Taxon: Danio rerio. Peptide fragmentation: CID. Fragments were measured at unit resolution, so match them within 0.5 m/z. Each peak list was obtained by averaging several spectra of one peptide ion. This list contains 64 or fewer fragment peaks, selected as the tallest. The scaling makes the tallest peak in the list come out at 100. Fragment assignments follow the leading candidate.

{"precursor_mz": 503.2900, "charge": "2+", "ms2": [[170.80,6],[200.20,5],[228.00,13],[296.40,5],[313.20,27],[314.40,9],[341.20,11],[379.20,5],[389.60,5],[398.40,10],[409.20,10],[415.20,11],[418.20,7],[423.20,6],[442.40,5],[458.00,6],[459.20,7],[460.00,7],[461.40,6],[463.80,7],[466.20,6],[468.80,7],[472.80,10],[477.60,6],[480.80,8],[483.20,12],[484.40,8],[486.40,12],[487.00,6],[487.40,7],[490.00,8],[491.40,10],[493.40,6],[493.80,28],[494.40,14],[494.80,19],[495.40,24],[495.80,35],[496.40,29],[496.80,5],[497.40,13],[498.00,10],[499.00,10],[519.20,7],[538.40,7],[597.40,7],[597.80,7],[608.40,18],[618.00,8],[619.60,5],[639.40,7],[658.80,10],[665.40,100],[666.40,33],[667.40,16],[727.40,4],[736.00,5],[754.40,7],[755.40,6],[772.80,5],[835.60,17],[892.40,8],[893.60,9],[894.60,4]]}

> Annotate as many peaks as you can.
200.20 (a3+), 228.00 (b3+), 313.20 (a4+), 341.20 (b4+), 398.40 (b5+), 608.40 (y5+), 665.40 (y6+), 666.40 (y6+ iso1), 754.40 (b8-H2O+), 835.60 (y8+), 892.40 (y9+)

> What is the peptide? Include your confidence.
LGGIGNFLSK, firm